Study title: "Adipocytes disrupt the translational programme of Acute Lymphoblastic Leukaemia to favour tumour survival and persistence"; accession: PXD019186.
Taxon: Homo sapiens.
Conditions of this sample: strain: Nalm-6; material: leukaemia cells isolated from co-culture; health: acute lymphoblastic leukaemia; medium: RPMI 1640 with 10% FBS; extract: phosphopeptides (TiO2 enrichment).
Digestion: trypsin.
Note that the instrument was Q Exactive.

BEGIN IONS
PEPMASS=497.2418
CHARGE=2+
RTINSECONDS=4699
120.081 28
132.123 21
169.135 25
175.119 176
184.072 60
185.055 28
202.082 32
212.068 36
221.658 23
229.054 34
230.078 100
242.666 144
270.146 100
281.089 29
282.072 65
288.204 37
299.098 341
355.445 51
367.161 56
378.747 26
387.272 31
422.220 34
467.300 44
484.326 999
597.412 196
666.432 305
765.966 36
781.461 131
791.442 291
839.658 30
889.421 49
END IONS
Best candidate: NDS[Phospho]LPVLR
Conf.: firm
Modifications: phosphorylation on S3 | Monoisotopic mass: 992.4692 Da | Intensity explained: 73% | Bonds covered: 6 of 7 | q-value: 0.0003 | Protein's organism: Homo sapiens | Measured neutral mass: 992.469 Da
Annotation:
y4 484.326
b3-H3PO4 299.098
y6-H3PO4 666.432
y5 597.412
y1 175.119
y4^2+ 242.666
y7-H3PO4 781.461
b2 230.078
y4-NH3 467.300
y2 288.204
b2-H2O 212.068
a2 202.082
y3 387.272
int(S[Phospho]L) 281.089